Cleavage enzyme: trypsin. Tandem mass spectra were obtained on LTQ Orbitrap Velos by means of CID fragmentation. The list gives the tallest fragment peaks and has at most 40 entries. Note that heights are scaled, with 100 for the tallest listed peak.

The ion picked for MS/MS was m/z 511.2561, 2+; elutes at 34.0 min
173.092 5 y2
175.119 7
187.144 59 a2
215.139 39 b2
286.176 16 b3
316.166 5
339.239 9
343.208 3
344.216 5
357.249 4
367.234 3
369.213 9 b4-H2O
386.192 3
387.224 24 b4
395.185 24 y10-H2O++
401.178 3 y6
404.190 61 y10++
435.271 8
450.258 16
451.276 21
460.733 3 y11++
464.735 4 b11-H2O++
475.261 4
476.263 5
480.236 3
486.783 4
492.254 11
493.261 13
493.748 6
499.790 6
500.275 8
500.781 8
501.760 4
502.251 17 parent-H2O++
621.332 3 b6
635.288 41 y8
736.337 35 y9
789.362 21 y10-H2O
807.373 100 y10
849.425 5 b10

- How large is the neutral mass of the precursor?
  1020.498 Da [(m/z − 1.00728) × 2].

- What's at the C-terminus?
  Glycine, symbol G.

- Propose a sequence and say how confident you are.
  TLATPHGGGGPG
Assignment confidence: near certain, 99%

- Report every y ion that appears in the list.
  y2, y6, y8, y9, y10 and y11.

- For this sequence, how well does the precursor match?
  Theoretical m/z 511.2567; mass error -1.2 ppm.

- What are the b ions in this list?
  b2, b3, b4, b6 and b10.